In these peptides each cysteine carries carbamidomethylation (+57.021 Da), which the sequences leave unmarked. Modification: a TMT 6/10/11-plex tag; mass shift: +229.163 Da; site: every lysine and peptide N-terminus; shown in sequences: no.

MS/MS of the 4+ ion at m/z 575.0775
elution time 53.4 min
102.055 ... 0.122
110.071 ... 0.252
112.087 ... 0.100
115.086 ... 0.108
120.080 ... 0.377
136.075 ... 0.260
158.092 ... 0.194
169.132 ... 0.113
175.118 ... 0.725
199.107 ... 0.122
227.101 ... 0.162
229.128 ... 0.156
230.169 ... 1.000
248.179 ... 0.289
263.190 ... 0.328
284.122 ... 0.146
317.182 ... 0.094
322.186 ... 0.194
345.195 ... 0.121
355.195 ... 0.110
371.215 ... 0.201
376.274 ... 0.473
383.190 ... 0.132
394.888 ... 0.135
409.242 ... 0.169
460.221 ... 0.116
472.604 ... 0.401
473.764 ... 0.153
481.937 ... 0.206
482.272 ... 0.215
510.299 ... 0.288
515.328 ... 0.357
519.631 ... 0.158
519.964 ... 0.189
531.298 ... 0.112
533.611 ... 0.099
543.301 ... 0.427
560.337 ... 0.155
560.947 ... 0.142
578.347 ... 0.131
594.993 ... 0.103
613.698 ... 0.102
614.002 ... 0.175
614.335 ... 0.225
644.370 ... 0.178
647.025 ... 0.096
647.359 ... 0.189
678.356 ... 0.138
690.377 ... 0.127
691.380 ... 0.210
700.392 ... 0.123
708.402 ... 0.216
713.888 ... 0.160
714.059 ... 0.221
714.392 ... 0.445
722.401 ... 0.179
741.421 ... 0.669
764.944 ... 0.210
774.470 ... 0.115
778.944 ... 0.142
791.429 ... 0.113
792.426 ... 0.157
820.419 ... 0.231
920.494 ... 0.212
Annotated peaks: intact tag at 230.17 | y1 at 175.12 | y7 at 741.42 | b5-17^2 at 543.30 | imm(F) at 120.08 | y5 at 515.33 | b12^3 iso1 at 614.34 | b15^3 at 708.40 | b8^3 iso1 at 482.27 | b12^2 at 920.49 | b8^3 at 481.94 | y7^2 at 371.22 | y1-17 at 158.09 | b9^3 iso1 at 519.96 | b13^3 iso1 at 647.36 | b8^2 at 722.40 | y6 at 644.37 | b12^3 at 614.00 | b3^2 at 409.24 | b8-17^2 at 713.89 | b9^3 at 519.63 | y2-17 at 229.13 | b4^2 at 473.76 | int. PEG at 284.12 | b9^2 at 778.94 | int. PEGV at 383.19 | imm(E) at 102.06 | b1 at 345.20 | b2 at 460.22 | b11^3 at 594.99 | imm(R-17) at 112.09 | b13^3 at 647.03
Likeliest peptide: DDKERPPFIPEGVIAR
Confidence: 99%
Chemical formula: C98[13C]8H171N25[15N]2O29
Monoisotopic mass: 2296.2945 Da
Precursor error: -5.9 ppm
Bond coverage: 11 of 15
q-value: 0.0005
From protein: GTP-binding protein 4 (Gtpbp4, Q99ME9)
Protein positions: 369-384

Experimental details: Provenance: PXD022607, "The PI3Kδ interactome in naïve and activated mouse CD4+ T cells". Source organism: Mus musculus. Recorded for this sample: material: CD4+ T cell blasts; extract: streptavidin affinity purification; mixed: p110δ-AviTag vs control pull-down, unstimulated vs TCR-stimulated. The protease here was trypsin. Instrument used: Q Exactive Plus. Fragmentation used: HCD.